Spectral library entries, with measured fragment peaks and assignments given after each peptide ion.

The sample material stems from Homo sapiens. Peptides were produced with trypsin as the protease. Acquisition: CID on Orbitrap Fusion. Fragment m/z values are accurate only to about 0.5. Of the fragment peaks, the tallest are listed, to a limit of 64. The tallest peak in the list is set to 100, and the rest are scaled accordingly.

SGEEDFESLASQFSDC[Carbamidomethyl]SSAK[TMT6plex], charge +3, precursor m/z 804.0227
  376.2  31 y1
  447.3  27 y2
  448.5  5
  492.3  7 y7²⁺
  534.3  22 y3
  565.8  26 y8²⁺
  585.4  4
  620.5  4
  621.3  15 y4
  629.9  12 y9²⁺
  647.8  6
  655.4  4
  664.4  12 y10-H2O²⁺
  665.2  6
  672.7  8
  673.4  100 y10²⁺
  690.9  6
  699.9  10 y11-H2O²⁺
  708.3  4
  708.9  78 y11²⁺
  714.1  5
  721.2  5
  733.1  4
  754.3  5
  765.6  14 y12²⁺
  767.8  15
  776.2  4 b7-H2O
  781.3  5 y5
  782.3  4
  786.0  6
  790.6  6
  792.2  29
  794.2  17 b7
  795.1  4 b7+i
  873.5  11 y14²⁺
  881.3  10 b8
  893.4  5
  895.5  10 b16²⁺
  896.3  6
  938.9  6
  946.9  6 y15²⁺
  952.3  5
  964.5  6
  973.3  9 b18-H2O²⁺
  973.9  5
  976.3  15 b9-H2O
  977.2  6 b9-H2O+i
  982.5  10 b18²⁺
  983.4  10 y7
  994.3  34 b9
  995.2  10 b9+i
  1000.1  4
  1004.6  6 y16²⁺
  1009.0  23 b19-H2O²⁺
  1018.0  13 b19²⁺
  1047.3  13 b10-H2O
  1065.4  56 b10
  1066.4  16 b10+i
  1098.8  5
  1152.4  9 b11
  1262.5  4 b12-H2O
  1280.5  16 b12
  1281.5  6 b12+i
  1427.5  7 b13
Confidence: very high

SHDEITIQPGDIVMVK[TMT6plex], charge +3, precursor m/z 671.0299
  376.2  100 y1
  377.2  16 y1+i
  380.2  21
  433.3  18
  440.2  87
  441.2  15
  475.3  60 y2
  483.3  13
  484.6  15
  485.4  32
  489.2  13
  511.3  17 b9²⁺
  523.3  16
  544.4  66 y8²⁺
  545.8  23
  555.3  34
  588.4  17 y3-H2O or b11-H2O²⁺
  597.1  17
  601.5  17
  602.4  15
  605.3  12
  606.3  69 y3
  608.3  37 y9²⁺
  610.3  25
  611.3  16
  626.7  22
  627.4  14
  639.3  29
  640.2  12
  644.9  31
  650.2  12
  653.6  36
  654.3  22 b12²⁺
  657.7  37
  662.1  88
  694.5  33
  702.3  65
  703.4  68 b13²⁺
  704.3  16
  705.4  38 y4
  715.4  12 y11²⁺
  727.6  27
  731.3  15
  739.5  18
  740.3  24
  755.1  15
  759.9  67
  769.0  66 b14²⁺
  784.6  90
  786.3  18
  796.4  15 b7
  809.5  34
  817.4  12
  818.5  85 y5
  830.3  40
  831.3  15
  852.5  16
  853.4  21
  891.3  14
  901.3  49
  902.4  18
  924.4  31 b8
  943.4  15
  1069.4  15
Confidence: very high

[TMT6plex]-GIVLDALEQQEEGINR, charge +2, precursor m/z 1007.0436
  400.1  16 b2
  459.2  20 y4
  499.1  29 b3
  500.2  19
  612.4  14 b4
  717.2  14 y6
  727.4  74 b5
  728.4  49
  784.3  14
  798.4  24 b6
  811.8  22
  893.3  19
  911.5  17 b7
  915.5  17
  936.1  22
  944.3  14
  946.2  17
  951.7  16
  956.0  25
  958.5  23
  968.6  17
  973.3  14 y8
  974.3  28
  975.2  15
  976.4  19
  980.7  48
  982.5  14
  985.8  26
  989.4  22
  990.1  31
  991.4  18
  992.3  15
  998.6  31
  1029.5  60
  1038.5  39
  1040.5  23 b8
  1041.6  15 b8+i
  1057.7  14
  1078.8  37
  1080.0  24
  1098.7  16
  1102.4  26 y9
  1103.5  25
  1111.1  14
  1155.5  14
  1164.9  22
  1178.8  15
  1188.5  15
  1216.5  23
  1217.5  24
  1241.6  18
  1242.6  14
  1244.6  14
  1269.6  21 y11-NH3
  1286.5  76 y11
  1287.5  100
  1288.5  15
  1297.9  20
  1402.5  27
  1426.6  20
  1515.7  30
  1555.7  19
  1614.7  27
  1858.9  19
Confidence: very high

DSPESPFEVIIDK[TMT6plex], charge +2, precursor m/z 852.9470
  296.1  4
  314.1  10
  376.2  22 y1
  429.2  4 b4
  491.2  29 y2
  498.2  7 b5-H2O
  516.1  11 b5
  595.3  9 y8²⁺
  604.3  38 y3
  638.7  10 y9²⁺
  698.1  4
  717.4  51 y4
  742.8  9 y11-H2O²⁺
  750.6  4
  751.8  100 y11²⁺
  752.9  4
  762.2  5
  768.0  5
  775.1  5
  786.2  7
  787.1  5
  795.3  4
  803.9  4
  816.5  14 y5
  820.1  4
  821.1  7
  832.0  4
  833.1  6
  835.1  13
  836.5  6
  837.5  6
  840.2  9
  841.1  11
  844.0  10 p-H2O²⁺
  889.3  9 b8
  918.2  4
  945.5  5 y6
  955.5  4
  956.4  4
  970.4  6 b9-H2O
  971.6  4
  977.2  4
  983.6  5
  988.4  31 b9
  989.4  6 b9+i
  1012.2  6
  1032.3  4
  1037.7  4
  1047.2  5
  1055.6  7
  1057.4  4
  1073.7  4
  1081.5  4
  1082.6  4
  1083.4  9 b10-H2O
  1084.4  4 b10-H2O+i
  1101.4  25 b10
  1102.4  5 b10+i
  1189.6  69 y8
  1190.7  7 y8+i
  1196.6  4 b11-H2O
  1214.5  21 b11
  1276.7  18 y9
  1329.6  12 b12
Confidence: very high

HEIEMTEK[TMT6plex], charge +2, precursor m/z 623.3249
  221.0  4
  239.1  6 a2
  249.1  11 b2-H2O
  267.0  33 b2
  362.1  32 b3-H2O
  376.2  27 y1
  380.2  13 b3
  473.4  6
  485.7  6
  501.2  30
  505.3  18 y2
  509.2  23 b4
  513.2  7
  523.2  4
  545.7  6
  551.4  19
  559.2  9
  565.4  5
  567.7  5
  569.2  22
  579.4  5
  589.1  7
  590.2  8
  591.4  13
  592.5  5
  594.8  5
  596.6  5
  598.9  10
  601.1  8
  604.6  9
  605.4  22
  606.4  40 y3
  607.8  5
  611.0  7
  614.3  100 p-H2O²⁺
  615.2  7
  617.3  5
  640.3  18 b5
  643.3  7
  659.9  11
  672.2  9
  693.4  5
  696.5  6
  697.4  6
  710.3  5
  715.4  6
  723.2  4
  728.9  6
  733.2  20
  734.8  53
  735.8  7
  737.4  35 y4
  741.2  8 b6
  745.4  30
  758.4  27
  842.3  4 a7
  848.5  6
  866.5  54 y5
  870.3  8 b7
  979.5  84 y6
  980.4  6 y6+i
  1071.4  7
  1090.5  4 y7-H2O
  1108.5  13 y7
Confidence: high